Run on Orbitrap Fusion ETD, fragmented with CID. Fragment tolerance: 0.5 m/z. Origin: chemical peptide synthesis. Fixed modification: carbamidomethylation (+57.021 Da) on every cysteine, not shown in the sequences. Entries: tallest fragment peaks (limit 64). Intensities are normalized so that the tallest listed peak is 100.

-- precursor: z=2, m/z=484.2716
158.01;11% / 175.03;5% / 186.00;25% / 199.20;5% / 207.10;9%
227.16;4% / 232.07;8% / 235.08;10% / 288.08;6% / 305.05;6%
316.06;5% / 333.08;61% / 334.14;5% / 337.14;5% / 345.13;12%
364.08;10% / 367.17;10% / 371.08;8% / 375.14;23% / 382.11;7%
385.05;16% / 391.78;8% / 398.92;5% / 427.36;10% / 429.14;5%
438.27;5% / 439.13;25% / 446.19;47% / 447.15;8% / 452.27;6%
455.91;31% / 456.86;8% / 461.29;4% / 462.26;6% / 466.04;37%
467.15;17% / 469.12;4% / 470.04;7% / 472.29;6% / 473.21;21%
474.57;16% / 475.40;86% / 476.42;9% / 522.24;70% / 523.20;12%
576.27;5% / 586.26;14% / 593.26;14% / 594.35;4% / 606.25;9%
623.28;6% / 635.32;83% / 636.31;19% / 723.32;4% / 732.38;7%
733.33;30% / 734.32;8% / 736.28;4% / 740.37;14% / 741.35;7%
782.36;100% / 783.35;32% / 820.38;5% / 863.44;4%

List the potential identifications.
{"NAFLFSIR": "very strong"}

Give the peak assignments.
a2 or y1-NH3 158.01
y1 175.03
b2 186.00
y2 288.08
a3 305.05
b3-NH3 316.06
b3 333.08
y3 375.14
y6²⁺ 391.78
y7²⁺ 427.36
b4-NH3 429.14
b4 446.19
b4 13C 447.15
p-H2O²⁺ 475.40
y4 522.24
y4 13C 523.20
b5-NH3 576.27
b5 593.26
b5 13C 594.35
y5 635.32
y5 13C 636.31
y6 782.36
y6 13C 783.35

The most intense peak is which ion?
m/z 782.36 is labelled y6, which refers to the last 6 residues (FLFSIR), charge 1+.

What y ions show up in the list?
y1, y2, y3, y4, y5, y6 and y7.

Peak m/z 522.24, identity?
You are looking at y4 at m/z 522.24, which corresponds to the last 4 residues (FSIR), charge 1+.

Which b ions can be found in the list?
b2, b3, b4 and b5.